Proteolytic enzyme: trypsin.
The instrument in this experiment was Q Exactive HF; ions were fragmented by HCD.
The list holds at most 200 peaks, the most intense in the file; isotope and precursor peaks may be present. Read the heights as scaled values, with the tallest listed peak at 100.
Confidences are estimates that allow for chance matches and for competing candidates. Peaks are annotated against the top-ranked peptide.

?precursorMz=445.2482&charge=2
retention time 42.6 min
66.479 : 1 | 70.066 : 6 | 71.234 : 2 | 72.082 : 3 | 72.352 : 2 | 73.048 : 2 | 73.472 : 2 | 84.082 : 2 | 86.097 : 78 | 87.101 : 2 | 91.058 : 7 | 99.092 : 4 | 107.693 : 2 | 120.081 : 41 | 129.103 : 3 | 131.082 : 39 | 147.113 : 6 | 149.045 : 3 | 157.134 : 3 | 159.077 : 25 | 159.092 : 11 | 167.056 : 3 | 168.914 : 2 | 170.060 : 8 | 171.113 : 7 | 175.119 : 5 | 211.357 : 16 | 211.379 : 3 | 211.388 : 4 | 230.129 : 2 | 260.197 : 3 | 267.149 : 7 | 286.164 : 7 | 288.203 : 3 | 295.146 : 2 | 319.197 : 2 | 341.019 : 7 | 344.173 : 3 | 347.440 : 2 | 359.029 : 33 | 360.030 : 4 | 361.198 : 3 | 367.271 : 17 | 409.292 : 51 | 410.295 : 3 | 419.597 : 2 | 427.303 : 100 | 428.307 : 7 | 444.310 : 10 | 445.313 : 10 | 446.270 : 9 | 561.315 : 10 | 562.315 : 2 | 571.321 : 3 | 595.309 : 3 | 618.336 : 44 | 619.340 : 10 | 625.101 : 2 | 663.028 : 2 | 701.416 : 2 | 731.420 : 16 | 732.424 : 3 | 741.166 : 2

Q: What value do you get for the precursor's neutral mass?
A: That works out to 888.482 Da: (m/z − 1.00728) × 2.

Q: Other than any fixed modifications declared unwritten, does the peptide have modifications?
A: No reportable modification.

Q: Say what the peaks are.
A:
* 175.119 = y1 +R
* 361.198 = y2 +W
* 561.315 = y4 +SL
* 618.336 = y5 +G
* 731.420 = y6 +L
* 159.077 = b2 +SA
* 344.173 = y2-NH3
* 131.082 = a2
* 86.097 = imm. L/I
* 159.092 = imm. W
* 87.101 = imm. L/I isotope
* 562.315 = y4 isotope
* 619.340 = y5 isotope
* 732.424 = y6 isotope

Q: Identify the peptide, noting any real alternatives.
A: SALGSLWR
Match confidence: near certain, 99%
Other contenders: none

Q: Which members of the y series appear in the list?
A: y1, y2, y4, y5 and y6.

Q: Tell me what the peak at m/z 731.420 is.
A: Identity of m/z 731.420: y6 - the last 6 residues (LGSLWR), charge 1+.